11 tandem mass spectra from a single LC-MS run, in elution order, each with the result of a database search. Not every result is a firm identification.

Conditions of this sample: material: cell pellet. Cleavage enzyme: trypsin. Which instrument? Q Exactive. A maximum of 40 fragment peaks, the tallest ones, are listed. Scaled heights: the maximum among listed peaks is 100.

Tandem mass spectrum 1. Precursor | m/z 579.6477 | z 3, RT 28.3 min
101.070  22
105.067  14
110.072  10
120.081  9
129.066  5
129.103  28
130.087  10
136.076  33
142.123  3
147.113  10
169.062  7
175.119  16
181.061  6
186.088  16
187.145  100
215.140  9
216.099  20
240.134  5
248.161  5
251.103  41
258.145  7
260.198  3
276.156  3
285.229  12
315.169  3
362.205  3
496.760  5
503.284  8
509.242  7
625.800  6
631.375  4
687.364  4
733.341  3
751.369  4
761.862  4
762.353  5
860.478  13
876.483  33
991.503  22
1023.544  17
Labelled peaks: y1 (147.113) | y2 (276.156) | y4 (503.284) | y5 (631.375) | y7 (860.478) | y8 (1023.544) | b2 (215.140) | y1-H2O (129.103) | y1-NH3 (130.087) | y2-H2O (258.145) | a2 (187.145) | internal GQ (186.088) | internal TN (216.099) | internal TNV (315.169) | Q immonium (101.070) | Y immonium (136.076)
Candidates, best first: {"TLGQTNVYTQKNIEK": "95%"}
Mods: none; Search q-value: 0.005; From protein: Flagellin (HMPREF9195_01236, A0AA87NQR5); Measured neutral mass: 1735.921 Da

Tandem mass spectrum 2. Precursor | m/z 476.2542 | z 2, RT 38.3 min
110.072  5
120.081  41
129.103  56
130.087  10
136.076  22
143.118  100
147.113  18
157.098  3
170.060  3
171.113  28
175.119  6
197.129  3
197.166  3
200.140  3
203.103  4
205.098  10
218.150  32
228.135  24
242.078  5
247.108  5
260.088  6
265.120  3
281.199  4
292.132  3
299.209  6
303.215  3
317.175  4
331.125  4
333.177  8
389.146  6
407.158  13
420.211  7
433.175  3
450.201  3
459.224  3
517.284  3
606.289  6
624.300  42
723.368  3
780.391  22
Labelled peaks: none
Candidates, best first: unknown
Measured neutral mass: 950.494 Da
Seems to contain ions of: GIGVFGSDAK [z=2] - y1 (147.113) | b2 (171.113) | y2 (218.150) | b3 (228.135) | y3 (333.177) | y4 (420.211) | y6 (624.300) | y7 (723.368) | y8 (780.391)

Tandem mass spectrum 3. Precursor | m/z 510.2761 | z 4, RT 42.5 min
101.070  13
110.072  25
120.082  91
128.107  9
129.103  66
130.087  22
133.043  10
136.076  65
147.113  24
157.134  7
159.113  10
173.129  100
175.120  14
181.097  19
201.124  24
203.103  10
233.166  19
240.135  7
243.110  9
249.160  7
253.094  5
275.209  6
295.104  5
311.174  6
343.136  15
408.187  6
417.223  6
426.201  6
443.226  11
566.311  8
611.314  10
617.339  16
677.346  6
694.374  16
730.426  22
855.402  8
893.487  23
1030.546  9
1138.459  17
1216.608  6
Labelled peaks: none
Candidates, best first: no reliable match
Measured neutral mass: 2037.075 Da
Seems to contain ions of: TVLADHYINITNR [z=3] - y1 (175.120) | b2 (201.124) | y5 (617.339) | y6 (730.426) | y7 (893.487) | y8 (1030.546) | y10 (1216.608)

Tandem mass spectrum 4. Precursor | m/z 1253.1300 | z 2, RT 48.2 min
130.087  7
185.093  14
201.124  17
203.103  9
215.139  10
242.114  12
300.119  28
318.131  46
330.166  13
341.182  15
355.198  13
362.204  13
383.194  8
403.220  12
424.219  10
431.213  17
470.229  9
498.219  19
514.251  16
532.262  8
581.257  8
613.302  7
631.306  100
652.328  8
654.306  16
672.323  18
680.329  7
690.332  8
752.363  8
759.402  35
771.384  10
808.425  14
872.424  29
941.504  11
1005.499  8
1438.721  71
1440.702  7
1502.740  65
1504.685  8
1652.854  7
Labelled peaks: y3 (362.204) | y6 (631.306) | y7 (759.402) | y9 (1005.499) | b2 (203.103) | b3 (318.131) | b4 (431.213) | b5 (532.262) | b7 (690.332) | y1-NH3 (130.087) | y6-H2O (613.302) | y9-CH4SO (941.504) | y14-CH4SO (1438.721) | y16-CH4SO (1652.854) | b2-H2O (185.093) | b3-H2O (300.119) | b5-H2O (514.251) | b7-H2O (672.323) | b8-H2O (771.384) | a4 (403.220) | internal TV (201.124) | internal IT (215.139) | internal TDI (330.166) | internal PEGV (383.194) | internal PEGVD (498.219)
Candidates, best first: {"TTDITGTVTLPEGVDM(ox)VKPGDNTK": "90%"}
Mods: oxidation on M16; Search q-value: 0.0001; From protein: Elongation factor Tu (tuf, A0AA87NW34); Measured neutral mass: 2504.245 Da

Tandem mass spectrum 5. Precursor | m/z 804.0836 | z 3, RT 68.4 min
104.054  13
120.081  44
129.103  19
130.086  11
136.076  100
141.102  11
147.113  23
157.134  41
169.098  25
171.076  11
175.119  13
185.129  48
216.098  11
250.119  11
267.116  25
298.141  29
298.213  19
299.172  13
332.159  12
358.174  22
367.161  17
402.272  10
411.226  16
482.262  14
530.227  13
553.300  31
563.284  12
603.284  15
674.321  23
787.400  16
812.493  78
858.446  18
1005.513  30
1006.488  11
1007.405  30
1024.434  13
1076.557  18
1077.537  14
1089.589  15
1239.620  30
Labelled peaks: y1 (147.113) | y4 (402.272) | y8 (812.493) | y10 (1089.589) | b2 (216.098) | b9 (1024.434) | y1-H2O (129.103) | y1-NH3 (130.086) | y18-NH3²⁺ (1005.513) | b4-NH3 (367.161) | b5-NH3 (530.227) | b9-NH3 (1007.405) | internal PAE (298.141) | internal IAI (298.213) | internal NAI (299.172) | internal PAY (332.159) | internal PAEL (411.226) | internal PAELA (482.262) | internal PAELAA (553.300) | Y immonium (136.076)
Candidates, best first: {"QSPAYYENAIAINYPAELAAIK": "90%"}
Mods: none; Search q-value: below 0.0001; From protein: Peptidase S9 prolyl oligopeptidase catalytic domain-containing protein (HMPREF9195_01366, A0AA87NQJ8); Measured neutral mass: 2409.229 Da

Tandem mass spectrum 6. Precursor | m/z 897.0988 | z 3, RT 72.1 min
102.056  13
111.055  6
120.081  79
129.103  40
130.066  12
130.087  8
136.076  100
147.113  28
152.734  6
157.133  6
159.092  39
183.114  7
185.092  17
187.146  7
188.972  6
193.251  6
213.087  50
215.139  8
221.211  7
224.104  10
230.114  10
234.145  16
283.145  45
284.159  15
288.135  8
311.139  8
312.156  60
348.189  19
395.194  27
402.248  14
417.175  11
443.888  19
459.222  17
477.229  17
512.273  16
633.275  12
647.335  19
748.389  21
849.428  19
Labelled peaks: none
Candidates, best first: unidentified
Measured neutral mass: 2688.275 Da

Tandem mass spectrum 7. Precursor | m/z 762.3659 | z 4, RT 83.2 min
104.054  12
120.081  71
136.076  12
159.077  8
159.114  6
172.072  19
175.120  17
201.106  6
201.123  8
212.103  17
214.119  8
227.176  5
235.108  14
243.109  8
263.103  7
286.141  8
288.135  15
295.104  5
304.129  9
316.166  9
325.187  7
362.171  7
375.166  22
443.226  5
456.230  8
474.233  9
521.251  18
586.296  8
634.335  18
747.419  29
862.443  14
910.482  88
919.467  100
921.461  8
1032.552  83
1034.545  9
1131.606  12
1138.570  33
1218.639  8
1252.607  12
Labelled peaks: y1 (175.120) | y4 (586.296) | y7 (910.482) | y9 (1138.570) | y10 (1252.607) | b2 (172.072) | b3 (243.109) | b5 (443.226) | internal VAD (286.141) | internal PNL (325.187) | internal VDF (362.171) | internal MPNL (456.230) | M immonium (104.054) | F immonium (120.081) | Y immonium (136.076)
Candidates, best first: {"GNASLVDFVADSDSSMVVNPMPNLYFTR": "90%"}
Mods: none; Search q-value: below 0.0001; From protein: Arginine deiminase (arcA, A0AA87TEY8); Measured neutral mass: 3045.434 Da
Looks chimeric with: ASFSVLGDILGSAMR [z=2] - b2 (159.077) | y5 (521.251) | y6 (634.335) | y7 (747.419) | y8 (862.443) | y9 (919.467) | y10 (1032.552) | b13 (1218.639)

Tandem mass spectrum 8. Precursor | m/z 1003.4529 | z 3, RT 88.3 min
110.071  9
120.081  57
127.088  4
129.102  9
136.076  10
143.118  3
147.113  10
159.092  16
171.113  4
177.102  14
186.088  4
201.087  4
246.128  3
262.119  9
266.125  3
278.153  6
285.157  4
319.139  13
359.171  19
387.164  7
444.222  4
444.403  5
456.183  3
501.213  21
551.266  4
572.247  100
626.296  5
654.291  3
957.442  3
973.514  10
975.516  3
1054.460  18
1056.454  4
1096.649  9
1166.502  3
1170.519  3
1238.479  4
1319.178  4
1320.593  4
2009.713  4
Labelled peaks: y1 (147.113) | y2 (278.153) | y4 (551.266) | y8 (1054.460) | b4 (387.164) | b5 (501.213) | b6 (572.247) | y1-H2O (129.102) | b7-NH3 (654.291) | a4 (359.171) | internal AV-CO (143.118) | internal AV (171.113) | internal NA (186.088) | internal FN (262.119) | internal HQ (266.125) | internal NAV (285.157) | internal GFN (319.139) | H immonium (110.071) | F immonium (120.081) | Y immonium (136.076) | W immonium (159.092)
Candidates, best first: {"(pyro)-QAGFNAVVWSTLDDMAHQPNEYC(cam)IMK": "90%"}
Mods: cyclisation to pyroglutamate on the N-terminus and carbamidomethylation on C23; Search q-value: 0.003; From protein: ArgE/DapE family peptidase (HMPREF9195_02074, A0AA87TE75); Measured neutral mass: 3007.337 Da

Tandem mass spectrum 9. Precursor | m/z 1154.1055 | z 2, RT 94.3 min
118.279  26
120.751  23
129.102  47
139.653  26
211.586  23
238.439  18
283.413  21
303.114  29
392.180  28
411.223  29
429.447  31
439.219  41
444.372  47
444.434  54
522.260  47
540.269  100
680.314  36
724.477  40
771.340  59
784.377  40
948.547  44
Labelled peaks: y8 (948.547) | b4 (439.219) | b5 (540.269) | b7 (771.340) | b5-H2O (522.260) | a4 (411.223) | internal C(cam)AA (303.114) | internal YVE (392.180)
Candidates, best first: {"(pyro)-QDLVTC(cam)AAVYAALPSIYVEKL": "60%"}
Measured neutral mass: 2306.196 Da

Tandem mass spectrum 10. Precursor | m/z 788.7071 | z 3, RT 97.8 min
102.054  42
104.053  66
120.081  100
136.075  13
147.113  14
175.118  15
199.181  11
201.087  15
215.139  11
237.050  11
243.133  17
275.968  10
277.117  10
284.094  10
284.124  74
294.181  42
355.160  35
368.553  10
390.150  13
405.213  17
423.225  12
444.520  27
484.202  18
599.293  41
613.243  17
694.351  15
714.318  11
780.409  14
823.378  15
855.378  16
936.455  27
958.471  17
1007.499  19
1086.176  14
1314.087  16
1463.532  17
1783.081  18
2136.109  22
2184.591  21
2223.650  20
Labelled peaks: y1 (147.113) | y2 (294.181) | y3 (423.225) | y6 (694.351) | y7 (823.378) | y8 (936.455) | y9 (1007.499) | b3 (390.150) | y3-H2O (405.213) | internal PAD (284.124) | internal PADA (355.160) | internal PADAE (484.202) | internal PADAEE (613.243) | E immonium (102.054) | M immonium (104.053) | F immonium (120.081)
Candidates, best first: {"(pyro)-QFMPADAEELELALEDGVEFK": "90%"}
Mods: cyclisation to pyroglutamate on the N-terminus; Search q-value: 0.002; From protein: 4Fe-4S ferredoxin-type domain-containing protein (HMPREF9195_02062, A0AA87TFS3); Measured neutral mass: 2363.099 Da

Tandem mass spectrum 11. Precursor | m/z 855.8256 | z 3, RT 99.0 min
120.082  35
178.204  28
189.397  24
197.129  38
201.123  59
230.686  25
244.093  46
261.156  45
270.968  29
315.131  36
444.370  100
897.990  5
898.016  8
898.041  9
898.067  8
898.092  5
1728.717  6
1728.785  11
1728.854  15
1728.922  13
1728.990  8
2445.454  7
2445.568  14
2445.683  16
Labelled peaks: none
Candidates, best first: unknown
Measured neutral mass: 2564.455 Da